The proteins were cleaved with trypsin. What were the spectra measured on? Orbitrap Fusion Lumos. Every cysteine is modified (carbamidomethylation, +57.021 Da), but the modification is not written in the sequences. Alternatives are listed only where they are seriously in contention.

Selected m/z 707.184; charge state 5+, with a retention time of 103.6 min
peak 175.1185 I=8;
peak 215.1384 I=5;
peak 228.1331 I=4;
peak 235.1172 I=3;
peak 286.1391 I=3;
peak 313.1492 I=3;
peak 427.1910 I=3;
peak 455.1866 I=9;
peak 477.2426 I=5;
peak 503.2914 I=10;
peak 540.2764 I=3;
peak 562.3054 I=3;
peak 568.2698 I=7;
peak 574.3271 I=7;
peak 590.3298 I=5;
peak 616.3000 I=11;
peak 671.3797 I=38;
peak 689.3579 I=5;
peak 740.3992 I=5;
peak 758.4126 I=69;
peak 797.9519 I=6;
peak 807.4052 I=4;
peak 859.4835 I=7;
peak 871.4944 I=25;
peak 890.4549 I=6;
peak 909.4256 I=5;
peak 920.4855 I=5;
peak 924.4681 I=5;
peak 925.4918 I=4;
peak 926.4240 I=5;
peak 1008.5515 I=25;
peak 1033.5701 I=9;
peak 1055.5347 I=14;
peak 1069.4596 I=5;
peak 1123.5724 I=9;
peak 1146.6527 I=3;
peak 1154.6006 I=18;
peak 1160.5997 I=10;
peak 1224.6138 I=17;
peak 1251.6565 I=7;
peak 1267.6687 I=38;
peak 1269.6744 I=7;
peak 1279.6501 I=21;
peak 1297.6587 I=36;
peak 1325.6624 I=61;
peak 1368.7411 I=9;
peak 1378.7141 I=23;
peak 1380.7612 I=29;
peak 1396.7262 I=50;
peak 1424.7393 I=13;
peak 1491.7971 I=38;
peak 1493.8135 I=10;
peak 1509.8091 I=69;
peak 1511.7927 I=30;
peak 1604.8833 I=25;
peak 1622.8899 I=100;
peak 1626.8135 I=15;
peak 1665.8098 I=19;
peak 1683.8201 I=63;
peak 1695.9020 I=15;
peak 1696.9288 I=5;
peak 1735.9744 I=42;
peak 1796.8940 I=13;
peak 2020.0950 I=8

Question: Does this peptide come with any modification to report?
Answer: No, none to report.

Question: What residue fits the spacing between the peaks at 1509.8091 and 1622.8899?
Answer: The step is 113.0808; leucine or isoleucine (L/I) has residue mass 113.0841 and matches it.

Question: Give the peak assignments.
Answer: 175.12: y1 +R, 503.29: y5, 574.33: y6 +A, 671.38: y7 +P, 758.41: y8 +S, 871.49: y9 +I, 1008.55: y10 +H, 1123.57: y11 +D, 1325.66: y13 +TT, 1424.74: y14 +V, 1626.81: y16 +DS, 1683.82: y17 +G, 1796.89: y18 +L, 477.24: b4, 590.33: b5 +L, 1160.60: b11, 1297.66: b12 +H, 1396.73: b13 +V, 1509.81: b14 +L, 1622.89: b15 +L, 1735.97: b16 +L, 925.49: b26 3+, 740.40: y8-H2O, 1665.81: y17-H2O, 1279.65: b12-H2O, 1378.71: b13-H2O, 1491.80: b14-H2O, 1604.88: b15-H2O, 859.48: b16-H2O 2+, 215.14: a2, 235.12: internal PH, 286.14: internal LGD, 313.15: internal SPAG, 455.19: internal TTDH

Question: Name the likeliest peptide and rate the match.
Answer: ELPHLGSIQNAHVLLLLGDSVTTDHISPAGSIAR - confident

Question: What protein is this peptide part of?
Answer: aconitate hydratase (g.43135, A0A1B6FJ31, Cuerna arida), residues 419 to 452; the same sequence is also encoded elsewhere (other genes: 1).

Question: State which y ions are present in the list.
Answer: y1, y5, y6, y7, y8, y9, y10, y11, y13, y14, y16, y17 and y18.

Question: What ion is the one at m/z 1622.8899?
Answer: m/z 1622.8899: b15, the first 15 residues (ELPHLGSIQNAHVLL), charge 1+.